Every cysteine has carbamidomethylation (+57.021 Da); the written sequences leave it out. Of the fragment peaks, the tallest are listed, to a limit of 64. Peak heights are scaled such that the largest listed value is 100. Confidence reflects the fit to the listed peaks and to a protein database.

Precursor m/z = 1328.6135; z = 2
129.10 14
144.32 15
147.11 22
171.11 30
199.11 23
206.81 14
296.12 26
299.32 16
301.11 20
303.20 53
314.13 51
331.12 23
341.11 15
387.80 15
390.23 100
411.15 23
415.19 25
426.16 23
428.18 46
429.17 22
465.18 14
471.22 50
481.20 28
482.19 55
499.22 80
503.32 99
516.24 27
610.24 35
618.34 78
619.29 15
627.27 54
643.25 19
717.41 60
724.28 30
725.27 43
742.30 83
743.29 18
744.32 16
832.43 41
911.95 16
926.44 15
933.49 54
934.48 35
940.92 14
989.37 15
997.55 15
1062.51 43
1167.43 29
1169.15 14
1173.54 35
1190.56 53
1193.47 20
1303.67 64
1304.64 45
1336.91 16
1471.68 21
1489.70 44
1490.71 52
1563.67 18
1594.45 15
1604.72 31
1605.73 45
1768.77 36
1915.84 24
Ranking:
1. PTDNAQDFYDWLQETDVDLSGVK [confident, 98%]
Modified residues: none
Error: +5.6 ppm
Explained intensity: 61%
Bond coverage: 14 of 22
Residues the ladder does not order: P1-T2, F8-W11, L12-E14, T15-D16, G21-V22
Ion assignments:
129.10 14 y1-H2O
144.32 15 unknown
147.11 22 y1
171.11 30 a2
199.11 23 b2
206.81 14 unknown
296.12 26 b3-H2O
299.32 16 unknown
301.11 20 internal DNA
303.20 53 y3
314.13 51 b3
331.12 23 internal TDN
341.11 15 unknown
387.80 15 unknown
390.23 100 y4
411.15 23 b4-NH3
415.19 25 internal DWL
426.16 23 internal DFY
428.18 46 b4
429.17 22 internal DNAQ
465.18 14 internal YDW
471.22 50 a5
481.20 28 b5-H2O
482.19 55 b5-NH3
499.22 80 b5
503.32 99 y5
516.24 27 unknown
610.24 35 b6-NH3
618.34 78 y6
619.29 15 unknown
627.27 54 b6
643.25 19 unknown
717.41 60 y7
724.28 30 b7-H2O
725.27 43 b7-NH3
742.30 83 b7
743.29 18 unknown
744.32 16 unknown
832.43 41 unknown
911.95 16 unknown
926.44 15 unknown
933.49 54 y9
934.48 35 unknown
940.92 14 unknown
989.37 15 unknown
997.55 15 unknown
1062.51 43 unknown
1167.43 29 unknown
1169.15 14 unknown
1173.54 35 unknown
1190.56 53 unknown
1193.47 20 unknown
1303.67 64 y12
1304.64 45 unknown
1336.91 16 unknown
1471.68 21 unknown
1489.70 44 unknown
1490.71 52 unknown
1563.67 18 unknown
1594.45 15 unknown
1604.72 31 unknown
1605.73 45 unknown
1768.77 36 unknown
1915.84 24 unknown

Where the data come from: Sample source (organism): Homo sapiens. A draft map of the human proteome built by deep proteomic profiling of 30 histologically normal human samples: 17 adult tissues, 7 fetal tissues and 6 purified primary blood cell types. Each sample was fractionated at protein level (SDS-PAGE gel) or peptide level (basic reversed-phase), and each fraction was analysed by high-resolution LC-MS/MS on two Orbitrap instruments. The sample: clinical group: histologically normal; time: fetal; material: liver; extract: basic reversed-phase peptide fractionation; method: basic reversed-phase fractionation, LTQ Orbitrap Elite; fraction: 14. The technique used to fragment the peptides was HCD.